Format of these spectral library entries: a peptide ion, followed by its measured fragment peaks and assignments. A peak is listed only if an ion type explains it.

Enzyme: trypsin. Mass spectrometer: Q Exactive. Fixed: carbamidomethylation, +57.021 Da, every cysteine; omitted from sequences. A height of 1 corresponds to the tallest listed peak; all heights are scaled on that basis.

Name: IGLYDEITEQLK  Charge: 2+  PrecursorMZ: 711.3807
101.071 0.198 imm. Q
102.055 0.086 imm. E
129.103 0.238 y1-H2O
130.086 0.181 y1-NH3
136.076 1.000 imm. Y
143.118 0.301 a2
147.113 0.243 y1
171.113 0.566 b2
217.082 0.108 internal DE-CO
231.097 0.059 internal TE
240.098 0.042 internal EQ-H2O
242.150 0.060 internal QL
245.077 0.135 internal DE
249.160 0.277 internal LY-CO
258.110 0.081 internal EQ
260.197 0.082 y2
277.155 0.056 internal LY
279.098 0.206 internal YD
284.197 0.264 b3
334.176 0.129 internal GLY
358.161 0.117 internal DEI
370.244 0.105 y3-H2O
371.230 0.179 y3-NH3
388.255 0.253 y3
408.139 0.229 internal YDE
472.240 0.049 internal ITEQ
499.288 0.042 y4-H2O
517.298 0.253 y4
618.344 0.493 y5
731.423 0.546 y6
842.456 0.048 y7-H2O
860.473 0.307 y7
975.500 0.676 y8
1138.559 0.331 y9
Chance of being right: 0.99

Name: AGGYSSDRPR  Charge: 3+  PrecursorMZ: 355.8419
101.069 0.098 a2
112.088 0.060 imm. R-NH3
115.051 0.024 internal GG
129.067 0.115 b2
136.076 1.000 imm. Y
147.077 0.012 internal SS-CO
158.093 0.018 a3
175.072 0.015 internal SS
175.120 0.150 y1
186.089 0.013 b3
193.098 0.256 internal GY-CO
221.093 0.040 internal GY
223.108 0.029 internal YS-CO
251.104 0.015 internal YS
254.162 0.058 y2-H2O
255.145 0.052 y2-NH3
272.173 0.150 y2
278.115 0.031 internal GGY
411.248 0.069 y3-NH3
428.273 0.390 y3
446.205 0.030 b9++
526.276 0.054 y4-NH3
613.306 0.122 y5-NH3
630.338 0.040 y5
699.355 0.019 y6-H2O
700.338 0.276 y6-NH3
717.368 0.273 y6
862.417 0.033 y7-H2O
880.428 0.128 y7
937.452 0.187 y8
976.463 0.032 y9-H2O
994.473 0.485 y9
Chance of being right: 0.99

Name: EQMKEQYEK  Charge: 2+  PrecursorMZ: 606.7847
101.108 0.047 imm. K
102.055 0.228 a1
104.054 0.093 imm. M
129.103 1.000 y1-H2O
130.086 0.297 y1-NH3
136.076 0.323 imm. Y
147.113 0.295 y1
258.108 0.209 b2
258.143 0.108 y2-H2O
260.144 0.067 internal MK
439.221 0.123 y3
550.252 0.111 y4-NH3
567.276 0.063 y4
628.278 0.121 b5-H2O
696.315 0.149 y5
756.330 0.082 b6-H2O
824.413 0.128 y6
955.451 0.164 y7
Chance of being right: 0.99

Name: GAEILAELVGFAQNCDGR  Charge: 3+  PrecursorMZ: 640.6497
101.071 0.193 a2
102.056 0.245 imm. E
120.081 1.000 imm. F
129.066 0.246 b2
133.043 0.033 imm. C(cam)
157.133 0.036 internal LA-CO
158.093 0.043 y1-NH3
175.119 0.076 y1
177.103 0.060 internal GF-CO
185.129 0.070 internal LA
201.087 0.077 internal AE
205.098 0.043 internal GF
215.140 0.056 internal EI-CO
232.140 0.250 y2
243.134 0.038 internal EI
258.108 0.208 b3
314.172 0.212 internal AEI
371.190 0.112 b4
604.207 0.043 y5-NH3
621.240 0.129 y5
732.275 0.076 y6-NH3
749.301 0.101 y6
820.337 0.152 y7
1024.418 0.379 y9
Chance of being right: 0.99

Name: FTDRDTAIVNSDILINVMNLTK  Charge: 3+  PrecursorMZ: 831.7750
104.053 0.052 imm. M
120.081 0.320 imm. F
129.102 0.173 y1-H2O
130.086 0.106 y1-NH3
147.113 0.164 y1
184.073 0.086 internal NS-H2O
199.181 0.185 internal IL-CO
200.140 0.061 internal IN-CO
202.083 0.257 internal NS
214.119 0.293 internal VN
227.176 0.092 internal IL
228.135 0.193 internal IN
246.091 0.136 internal MN
248.161 0.225 y2
299.100 0.052 internal NSD-H2O
317.109 0.132 internal NSD
327.204 0.111 internal IVN
341.219 0.121 internal LIN
345.161 0.081 internal NVM
359.174 0.066 internal MNL
361.245 0.084 y3
416.176 0.065 internal VNSD
458.259 0.064 y4-NH3
460.728 0.051 b8++
475.288 0.251 y4
606.329 0.267 y5
705.398 0.090 y6
736.329 0.057 b6
807.367 0.438 b7
819.442 0.554 y7
892.449 0.361 a8
902.429 0.045 b8-H2O
920.448 1.000 b8
932.529 0.256 y8
1019.519 0.264 b9
1133.573 0.039 b10
1318.592 0.082 b12-NH3
1335.620 0.881 b12
1448.701 0.043 b13
Chance of being right: 0.99

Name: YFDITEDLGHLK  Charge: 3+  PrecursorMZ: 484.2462
110.072 0.147 imm. H
120.081 0.606 imm. F
129.103 0.078 y1-H2O
130.087 0.063 y1-NH3
136.076 1.000 imm. Y
147.113 0.092 y1
167.093 0.031 internal GH-CO
195.088 0.081 internal GH
201.123 0.471 internal DI-CO
203.103 0.091 internal TE-CO
223.156 0.018 internal HL-CO
229.118 0.076 internal DI
231.098 0.023 internal TE
235.108 0.044 internal FD-CO
251.150 0.036 internal HL
260.197 0.055 y2
263.102 0.045 internal FD
283.144 0.286 a2
308.173 0.064 internal LGH
311.139 0.041 b2
346.125 0.019 internal TED
397.254 0.049 y3
423.196 0.037 internal DLGH
426.167 0.068 b3
454.279 0.087 y4
567.359 0.056 y5
682.384 0.073 y6
811.426 0.052 y7
912.477 0.111 y8
Chance of being right: 0.99